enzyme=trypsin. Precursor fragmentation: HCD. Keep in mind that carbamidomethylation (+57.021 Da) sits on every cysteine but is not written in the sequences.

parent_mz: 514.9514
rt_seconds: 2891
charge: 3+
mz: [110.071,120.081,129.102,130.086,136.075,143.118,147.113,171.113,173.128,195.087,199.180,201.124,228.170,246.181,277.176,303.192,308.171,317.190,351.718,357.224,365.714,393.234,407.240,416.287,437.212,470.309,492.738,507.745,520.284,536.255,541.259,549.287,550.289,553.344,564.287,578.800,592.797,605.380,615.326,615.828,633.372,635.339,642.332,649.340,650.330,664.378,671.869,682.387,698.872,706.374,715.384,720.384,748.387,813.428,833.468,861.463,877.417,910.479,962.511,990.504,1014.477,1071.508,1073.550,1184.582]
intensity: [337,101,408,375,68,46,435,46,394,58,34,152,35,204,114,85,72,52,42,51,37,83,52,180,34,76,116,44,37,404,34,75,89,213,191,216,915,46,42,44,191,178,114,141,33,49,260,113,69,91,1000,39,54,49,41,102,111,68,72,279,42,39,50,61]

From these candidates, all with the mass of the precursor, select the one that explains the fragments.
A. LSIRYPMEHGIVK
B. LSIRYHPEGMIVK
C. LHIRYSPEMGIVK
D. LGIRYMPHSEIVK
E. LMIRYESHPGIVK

A

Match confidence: very strong, 99%
Ion assignments:
m/z 110.071: H immonium
m/z 129.102: y1-H2O
m/z 130.086: y1-NH3
m/z 136.075: Y immonium
m/z 143.118: internal GI-CO
m/z 147.113: y1
m/z 171.113: internal GI
m/z 173.128: a2
m/z 195.087: internal HG
m/z 201.124: b2
m/z 228.170: y2-H2O
m/z 246.181: y2
m/z 277.176: y5 2+
m/z 308.171: internal HGI
m/z 317.190: b5 2+
m/z 357.224: internal SIR
m/z 365.714: b6 2+
m/z 407.240: internal HGIV
m/z 416.287: y4
m/z 437.212: internal EHGI
m/z 470.309: b4
m/z 520.284: internal SIRY
m/z 553.344: y5
m/z 564.287: b9 2+
m/z 592.797: b10 2+
m/z 605.380: a5
m/z 615.326: y10 2+
m/z 615.828: y10 2+ iso1
m/z 633.372: b5
m/z 649.340: b11 2+
m/z 664.378: y6-H2O
m/z 671.869: y11 2+
m/z 682.387: y6
m/z 698.872: b12 2+
m/z 706.374: y12-H2O 2+
m/z 715.384: y12 2+
m/z 813.428: y7
m/z 833.468: a7
m/z 861.463: b7
m/z 910.479: y8
m/z 962.511: a8
m/z 990.504: b8
m/z 1073.550: y9
m/z 1184.582: b10